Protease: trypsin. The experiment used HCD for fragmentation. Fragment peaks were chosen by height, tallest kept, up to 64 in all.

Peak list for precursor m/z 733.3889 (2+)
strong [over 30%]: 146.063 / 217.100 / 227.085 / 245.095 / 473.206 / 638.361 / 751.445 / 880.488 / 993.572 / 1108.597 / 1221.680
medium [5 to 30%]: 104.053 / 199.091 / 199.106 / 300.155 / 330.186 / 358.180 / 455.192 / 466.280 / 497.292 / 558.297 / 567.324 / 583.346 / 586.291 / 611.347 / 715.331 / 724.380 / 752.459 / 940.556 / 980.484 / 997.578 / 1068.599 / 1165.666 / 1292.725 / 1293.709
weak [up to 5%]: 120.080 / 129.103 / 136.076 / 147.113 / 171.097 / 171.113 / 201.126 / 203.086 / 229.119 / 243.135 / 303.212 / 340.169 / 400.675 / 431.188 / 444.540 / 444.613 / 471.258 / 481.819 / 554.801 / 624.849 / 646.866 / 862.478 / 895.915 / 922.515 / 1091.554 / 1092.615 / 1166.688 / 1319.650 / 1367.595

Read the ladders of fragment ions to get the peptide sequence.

For precursor m/z 733.3889 and charge 2+: neutral mass 1464.763 Da.

From the C-terminus, the y series, with water plus one proton (19.018) as its origin:
y1 147.113: +128.095 = K
y2 303.212: +156.099 = R
y3 466.280: +163.068 = Y
y4 567.324: +101.044 = T
y5 638.361: +71.037 = A
y6 751.445: +113.084 = L/I
y7 880.488: +129.043 = E
y8 993.572: +113.084 = L/I
y9 1108.597: +115.025 = D
y10 1221.680: +113.083 = L/I
y11 1292.725: +71.045 = A
The whole peptide (MH+) lies 173.05 above the last y ion, matching M with the terminal +42.01

b ladder, read from the N-terminal end, beginning with a proton (1.007):
b2 245.095: +244.088 = a mass that would fit D + E, or M(+15.99) + P
b3 358.180: +113.085 = L/I
b4 473.206: +115.026 = D
b5 586.291: +113.085 = L/I
b6 715.331: +129.040 = E
b(n) 1319.650: +604.319 = a gap that this step does not resolve
The whole peptide (MH+ - H2O) lies 128.11 above the last b ion, matching K

Match: [Acetyl]-MALDIEIATYRK, calculated mass 1464.765 Da. These steps cannot tell L from I.

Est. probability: 0.99
Assigned peaks: imm. M at 104.053 | y1-H2O at 129.103 | imm. Y at 136.076 | a1 at 146.063 | y1 at 147.113 | a2 at 217.100 | b2-H2O at 227.085 | internal LD at 229.119 | internal IE at 243.135 | b2 at 245.095 | internal ALD at 300.155 | y2 at 303.212 | a3 at 330.186 | b3-H2O at 340.169 | b3 at 358.180 | b4-H2O at 455.192 | y3 at 466.280 | b4 at 473.206 | y8++ at 497.292 | y9++ at 554.801 | a5 at 558.297 | y4 at 567.324 | b5 at 586.291 | y10++ at 611.347 | y5 at 638.361 | y11++ at 646.866 | b6 at 715.331 | p-H2O++ at 724.380 | y6 at 751.445 | y7-H2O at 862.478 | y7 at 880.488 | y8 at 993.572 | y9 at 1108.597 | y10 at 1221.680 | y11 at 1292.725 | b11 at 1319.650